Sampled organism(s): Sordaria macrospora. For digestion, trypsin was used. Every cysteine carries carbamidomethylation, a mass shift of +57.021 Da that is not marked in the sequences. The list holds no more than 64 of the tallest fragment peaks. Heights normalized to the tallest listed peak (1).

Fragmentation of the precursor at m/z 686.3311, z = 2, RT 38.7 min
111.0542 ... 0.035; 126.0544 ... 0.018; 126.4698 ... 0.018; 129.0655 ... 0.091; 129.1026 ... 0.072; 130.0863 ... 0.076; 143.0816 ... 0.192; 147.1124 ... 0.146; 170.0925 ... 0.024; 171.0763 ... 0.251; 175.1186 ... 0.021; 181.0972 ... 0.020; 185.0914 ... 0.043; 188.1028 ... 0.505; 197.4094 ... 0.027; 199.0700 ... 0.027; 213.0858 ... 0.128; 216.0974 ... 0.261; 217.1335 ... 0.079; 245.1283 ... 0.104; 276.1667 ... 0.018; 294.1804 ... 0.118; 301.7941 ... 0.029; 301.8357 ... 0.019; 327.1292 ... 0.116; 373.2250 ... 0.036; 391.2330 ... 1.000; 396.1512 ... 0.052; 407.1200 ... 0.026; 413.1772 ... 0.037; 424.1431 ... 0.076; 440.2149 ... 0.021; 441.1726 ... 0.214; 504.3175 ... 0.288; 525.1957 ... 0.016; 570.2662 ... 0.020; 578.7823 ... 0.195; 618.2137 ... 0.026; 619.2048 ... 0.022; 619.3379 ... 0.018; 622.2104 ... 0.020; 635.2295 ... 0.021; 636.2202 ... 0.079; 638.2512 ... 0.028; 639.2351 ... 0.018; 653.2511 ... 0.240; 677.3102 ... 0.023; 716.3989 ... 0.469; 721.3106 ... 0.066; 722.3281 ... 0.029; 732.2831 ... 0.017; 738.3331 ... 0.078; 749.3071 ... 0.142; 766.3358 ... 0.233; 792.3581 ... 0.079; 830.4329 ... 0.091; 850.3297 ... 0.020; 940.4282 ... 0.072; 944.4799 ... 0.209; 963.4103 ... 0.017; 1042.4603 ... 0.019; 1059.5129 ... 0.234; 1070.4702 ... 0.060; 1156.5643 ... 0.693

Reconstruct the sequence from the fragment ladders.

The 2+ precursor at m/z 686.3311 corresponds to a neutral mass of 1370.648 Da.

y series (read from the C-terminus; start 19.018, water plus a proton):
y1 147.1124: +128.0946 = K
y2 294.1804: +147.0680 = F
y3 391.2330: +97.0526 = P
y4 504.3175: +113.0845 = L/I
y5 619.3379: +115.0204 = D
y6 716.3989: +97.0610 = P
y7 830.4329: +114.0340 = N
y8 944.4799: +114.0470 = N
y9 1059.5129: +115.0330 = D
y10 1156.5643: +97.0514 = P
Final y -> MH+: 215.09 = possibly N + T, or Q + S

Result: [gap 215.09]PDNNPDLPFK, incomplete where a mass is shown. L is written for L/I.

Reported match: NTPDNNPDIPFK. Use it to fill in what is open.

- NT: calculated 215.091, observed 215.09
Whole peptide: calculated 1370.647 Da, measured 1370.648.

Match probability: 0.99
Fragment matches:
129.1026: y1-H2O
130.0863: y1-NH3
147.1124: y1
185.0914: internal-PD-CO
188.1028: a2
199.0700: b2-NH3
213.0858: internal-PD
216.0974: b2
217.1335: internal-PF-CO
245.1283: internal-PF
294.1804: y2
327.1292: internal-PDN
373.2250: y3-H2O
391.2330: y3
440.2149: internal-NPDI
441.1726: internal-PDNN
504.3175: y4
525.1957: b5-NH3
570.2662: y10-NH3 2+
578.7823: y10 2+
619.3379: y5
638.2512: b6-H2O
639.2351: b6-NH3
653.2511: internal-PDNNPD
716.3989: y6
830.4329: y7
850.3297: b8-H2O
944.4799: y8
963.4103: b9-H2O
1059.5129: y9
1156.5643: y10